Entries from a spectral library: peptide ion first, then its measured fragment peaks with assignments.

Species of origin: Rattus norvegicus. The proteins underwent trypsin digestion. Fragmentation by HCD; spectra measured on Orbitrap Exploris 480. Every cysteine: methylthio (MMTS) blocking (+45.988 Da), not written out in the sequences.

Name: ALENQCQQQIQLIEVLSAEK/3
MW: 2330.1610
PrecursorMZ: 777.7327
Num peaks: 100
110.072 23
120.081 74
129.065 10
129.102 24 y1-H2O+
130.086 8 y1-NH3+
136.076 62
143.118 30
147.113 19 y1+
157.134 19 a2+
159.091 16
166.085 10
169.097 8
171.112 14
173.127 12
175.119 26
185.128 20 b2+
187.144 67
197.127 9
199.180 12
201.086 9
201.123 30
214.119 41
214.154 10
215.139 26
217.133 62
228.133 13
229.118 19
242.150 30
243.106 9
243.133 15
245.128 25
257.123 11
293.111 9
327.201 13
330.165 48 y3-NH3+
360.154 19
417.169 9
421.253 9
434.222 23 y4+
443.248 9
459.209 8
533.202 11
545.224 11
547.312 16 y5+
550.296 9
556.266 10 b5+
572.290 8
639.328 10
646.381 18 y6+
647.239 8
648.237 11
664.378 10
720.354 11
721.347 9
766.389 10
768.390 16
775.424 47 y7+
785.407 14
791.424 11
792.452 20
820.381 10
821.390 11
822.404 9
833.327 8 b7+
884.465 16
884.951 8
886.453 12
888.505 38 y8+
889.525 16
904.487 10
905.511 15
953.991 13
961.393 9 b8+
985.556 100
997.493 13
1001.598 32 y9+
1002.564 14
1003.529 11
1008.475 10
1020.559 17
1021.563 20
1065.485 10
1066.496 13
1079.506 11
1089.435 24 b9+
1096.565 18
1112.610 10 y10-NH3+
1114.604 40
1129.651 35 y10+
1136.566 11
1192.613 19
1193.607 40
1210.607 12
1227.670 11
1242.722 11 y11+
1307.635 32
1308.636 92
1323.683 15
1342.708 55
1455.703 45
Confidence: high, 99%

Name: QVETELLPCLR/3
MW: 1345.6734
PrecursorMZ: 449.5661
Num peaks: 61
110.071 3
120.081 12
129.102 3
136.076 5
140.125 1
143.117 1
147.113 4
149.450 1
158.093 1 y1-NH3+
159.092 2
173.129 3
175.118 9 y1+
183.112 2
185.165 2
197.128 2
199.181 2
200.139 3 a2+
201.123 2
211.106 2 b2-NH3+
211.144 3 internal LP
213.088 5 internal ET-H2O
219.062 3 internal PC-CO
228.135 2 b2+
231.098 4 internal ET
244.165 2
247.057 5 internal PC
267.629 32 y4++
276.958 2
279.047 2
288.203 4 y2+
339.166 2 b3-H2O+
342.136 3
344.180 2 internal TEL
357.178 5 b3+
360.141 3 internal ETE
422.288 5
423.189 4
437.199 16 y3+
438.504 1
440.215 4 b4-H2O+
441.197 4 b4-NH3+
454.279 5
455.210 2
458.225 3 b4+
517.225 7 y4-NH3+
534.252 100 y4+
536.253 7
551.236 2
552.229 3
554.282 2
569.255 12 b5-H2O+
571.320 2
572.291 2
584.177 2
584.282 2
587.266 11 b5+
601.279 2
647.334 5 y5+
672.370 3
682.342 7 b6-H2O+
700.343 9 b6+
Confidence: high, 99%

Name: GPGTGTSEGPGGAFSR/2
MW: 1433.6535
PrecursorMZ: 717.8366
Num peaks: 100
110.071 10
120.081 3 Imm-F
127.087 44 a2+
129.101 9
130.087 4
131.081 3
147.112 5
155.081 32 b2+
175.119 15 y1+
185.128 5
212.102 22 b3+
228.132 4
238.117 5 internal PGT-H2O
256.127 5 internal PGT
260.121 4 internal TGT
262.150 11 y2+
267.113 3
268.126 9
269.122 9 internal GPGG
284.193 3
285.155 14 a4+
295.139 15 b4-H2O+
304.160 4
306.157 6
313.151 24 b4+
352.162 12 b5-H2O+
370.168 9 b5+
409.173 3
409.219 8 y3+
435.194 8
453.209 17 b6-H2O+
471.216 7 b6+
480.254 5 y4+
486.254 4
492.290 3
522.226 5
537.270 8 y5+
540.236 7 b7-H2O+
540.783 13
541.278 4
552.751 5 y12-H2O++
558.242 3 b7+
576.294 5 y6-H2O+
579.762 12
594.284 7
603.282 6 y13-H2O++
604.795 7
612.277 7 y13++
616.263 4
622.780 3
633.262 5
641.288 4
651.266 7
661.341 4
669.283 14 b8-H2O+
671.312 4
677.804 3
680.309 9 y15-H2O++
682.297 8
685.323 4
686.814 6
687.298 11 b8+
689.323 27 y15++
690.810 5
691.349 53 y7+
691.807 7
699.823 26
700.318 41
708.311 6
708.826 65 precursor-H2O++
726.301 6 b9-H2O+
730.352 3 y8-H2O+
748.372 100 y8+
758.324 4
829.440 6
830.459 3
877.417 40 y9+
920.464 5
924.490 3
943.497 13
946.429 5 y10-H2O+
964.208 4
964.444 66 y10+
1047.471 4 y11-H2O+
1048.447 4
1065.494 37 y11+
1078.461 4
1080.533 9
1081.555 4
1104.488 8 y12-H2O+
1122.516 80 y12+
1124.505 5
1151.581 6
1173.488 4
1205.550 5 y13-H2O+
1208.589 3
1223.568 16 y13+
1224.549 8
1262.562 6 y14-H2O+
1280.586 36 y14+
Confidence: high, 99%

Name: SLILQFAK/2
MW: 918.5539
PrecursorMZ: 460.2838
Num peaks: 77
110.071 5
116.070 1
120.081 7 Imm-F
128.107 1
129.102 5 y1-H2O+
130.086 4 y1-NH3+
136.076 1
143.081 2
147.113 9 y1+
150.988 2
155.081 4
161.093 1
168.014 4
173.128 100 a2+
175.119 2
187.145 3
189.086 1
199.180 9 internal LI-CO
201.123 36 b2+
209.103 1
215.138 1
218.150 5 y2+
226.120 2
227.175 5 internal LI
233.164 2
242.150 7 internal LQ
247.143 1 y4++
248.140 1 internal QF-CO
260.193 1
266.124 2
266.159 1
269.185 1
276.133 2 internal QF
284.167 2
288.201 1
298.151 4
314.208 5 b3+
332.197 1
347.173 2 internal QFA
355.236 7 internal ILQ
360.224 2 y6++
365.218 15 y3+
389.221 4 internal LQF
395.163 1
404.208 1
413.193 2
424.196 3
443.232 1
475.267 4 y4-H2O+
476.252 7 y4-NH3+
492.262 2
493.277 14 y4+
494.274 2
502.302 2 internal ILQF
512.268 3
524.237 2
529.289 1
537.276 6
554.784 1
573.343 1
589.351 3
606.360 40 y5+
612.331 1
623.279 1
640.323 4
650.359 2
660.401 6
692.353 2
719.444 54 y6+
721.437 1
731.433 3
738.303 6
806.458 4
807.421 5
823.396 2
851.385 6
920.495 1
Confidence: high, 99%

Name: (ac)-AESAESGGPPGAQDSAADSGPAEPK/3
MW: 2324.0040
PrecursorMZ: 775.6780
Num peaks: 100
114.055 19 b1+
127.087 6 internal GP-CO
129.102 9 y1-H2O+
147.112 11 y1+
155.081 6 internal GP
159.076 7 internal SA
159.112 7
187.108 4 y3++
199.071 6
201.086 7 internal AE
212.104 5 internal GGP
226.118 8 internal PGA
226.155 8 y2-H2O+
243.097 26 b2+
244.165 100 y2+
270.110 6 internal ESA-H2O
288.119 15 internal ESA
298.138 7 internal PAE
302.135 5 a3+
312.119 59 b3-H2O+
313.117 10
323.174 5 internal PPGA
330.130 28 b3+
331.128 5
355.206 7
365.147 4
373.210 4 y3+
380.193 3
383.156 75 b4-H2O+
384.153 13
401.166 35 b4+
410.167 4
417.162 4 internal ESAE
437.216 4
442.197 4
451.230 7 internal PPGAQ
489.196 4
508.247 3
512.200 5 b5-H2O+
524.248 6
530.209 35 b5+
541.297 11 y5+
565.272 4
566.258 13 internal PPGAQD
598.320 18 y6+
617.242 9 b6+
628.257 6
634.295 4
635.283 5
652.305 4
653.289 12
656.251 8 b7-H2O+
685.351 28 y7+
706.319 4
713.280 5 b8-H2O+
718.375 7
724.331 4
731.281 9 b8+
742.894 6
749.343 7 y16++
757.369 4
766.379 5
767.346 7
781.356 4
788.862 8 y17-H2O++
789.363 12 y17-NH3++
795.368 5
797.870 98 y17++
800.377 28 y8+
826.381 17 y18++
852.401 3
854.895 7 y19++
871.415 43 y9+
883.368 3
898.411 5 y20++
906.436 16
910.392 10
942.453 19 y10+
967.423 4
977.472 16
997.436 4
1029.479 21 y11+
1036.448 4
1054.435 6
1077.563 4
1090.568 4
1144.514 25 y12+
1147.578 9
1148.579 9
1179.568 5
1254.554 5 y13-H2O+
1255.534 8 y13-NH3+
1267.596 4
1272.577 13 y13+
1323.652 4
1343.614 5 y14+
1351.570 10
1362.675 3
1400.634 6 y15+
1497.682 20 y16+
Confidence: high, 99%